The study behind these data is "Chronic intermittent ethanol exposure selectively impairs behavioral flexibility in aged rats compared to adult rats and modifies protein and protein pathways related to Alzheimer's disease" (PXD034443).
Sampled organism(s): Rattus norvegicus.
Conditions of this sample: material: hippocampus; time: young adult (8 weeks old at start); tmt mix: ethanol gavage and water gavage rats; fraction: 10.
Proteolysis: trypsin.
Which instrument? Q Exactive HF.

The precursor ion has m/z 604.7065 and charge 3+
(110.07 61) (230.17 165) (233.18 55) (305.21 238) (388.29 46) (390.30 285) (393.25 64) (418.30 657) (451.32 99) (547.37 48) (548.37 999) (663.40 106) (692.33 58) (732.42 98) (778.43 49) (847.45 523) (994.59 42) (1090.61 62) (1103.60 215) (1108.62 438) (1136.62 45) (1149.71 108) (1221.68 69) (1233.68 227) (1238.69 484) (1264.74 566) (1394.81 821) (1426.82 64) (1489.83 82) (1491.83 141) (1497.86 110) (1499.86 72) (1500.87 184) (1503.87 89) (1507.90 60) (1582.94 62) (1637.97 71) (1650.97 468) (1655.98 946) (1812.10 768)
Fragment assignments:
* 451.32 = y1
* 548.37 = y2
* 663.40 = y3
* 778.43 = y4
* 1394.81 = y7
* 418.30 = b1
* 1149.71 = b5
* 1264.74 = b6
* 390.30 = a1
* 1812.10 = prec
* 732.42 = internal-PSK(tmtpro)D
* 847.45 = internal-PSK(tmtpro)DD
* 305.21 = whole tag
Best match: (tmtpro)-IPSK(tmtpro)DDPK(tmtpro), probability 99%
PTMs: a TMTpro tag on the N-terminus, a TMTpro tag on K4 and a TMTpro tag on K8
Chemical formula: C63[13C]21H141N13[15N]6O23
Error: +0.1 ppm
Explained intensity: 55%
Cleavages seen: 5 of 7
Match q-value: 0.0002
Protein's organism: Rattus norvegicus
Order not fixed by the main ion series: P2-K4